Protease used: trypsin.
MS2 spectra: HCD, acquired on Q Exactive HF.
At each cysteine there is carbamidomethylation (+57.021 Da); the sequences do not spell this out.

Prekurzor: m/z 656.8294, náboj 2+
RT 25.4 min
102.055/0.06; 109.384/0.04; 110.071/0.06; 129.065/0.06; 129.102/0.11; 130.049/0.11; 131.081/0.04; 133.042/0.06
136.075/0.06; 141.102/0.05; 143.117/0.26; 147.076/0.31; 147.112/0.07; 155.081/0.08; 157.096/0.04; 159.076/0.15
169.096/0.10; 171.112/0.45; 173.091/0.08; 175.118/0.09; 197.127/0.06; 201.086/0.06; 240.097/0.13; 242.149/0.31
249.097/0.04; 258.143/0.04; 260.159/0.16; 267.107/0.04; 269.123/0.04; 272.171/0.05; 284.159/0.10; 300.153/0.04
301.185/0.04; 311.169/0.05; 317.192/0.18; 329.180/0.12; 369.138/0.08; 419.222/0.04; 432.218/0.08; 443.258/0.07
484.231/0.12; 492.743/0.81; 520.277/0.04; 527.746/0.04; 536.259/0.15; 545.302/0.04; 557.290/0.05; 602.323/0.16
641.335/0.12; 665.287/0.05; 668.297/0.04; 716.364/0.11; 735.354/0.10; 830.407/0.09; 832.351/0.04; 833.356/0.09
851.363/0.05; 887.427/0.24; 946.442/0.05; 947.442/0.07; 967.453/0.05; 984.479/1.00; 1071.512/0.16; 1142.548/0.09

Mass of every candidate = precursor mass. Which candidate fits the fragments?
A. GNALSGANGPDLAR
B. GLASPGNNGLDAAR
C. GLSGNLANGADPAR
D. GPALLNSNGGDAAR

Answer: B, GLASPGNNGLDAAR. Ion types: b and y; matched: 1 for A, 16 for B, 4 for C and 4 for D.

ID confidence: 0.99
Peak assignments:
175.118: y1
317.192: y3
432.218: y4
545.302: y5
602.323: y6
716.364: y7
830.407: y8
887.427: y9
984.479: y10
492.743: y10^2
1071.512: y11
536.259: y11^2
1142.548: y12
171.112: b2
242.149: b3
329.180: b4
967.453: y10-17
484.231: y10-17^2
527.746: y11-17^2
311.169: b4-18
143.117: a2
301.185: a4
131.081: int AS-28
155.081: int PG
159.076: int AS
269.123: int PGN
300.153: int LDA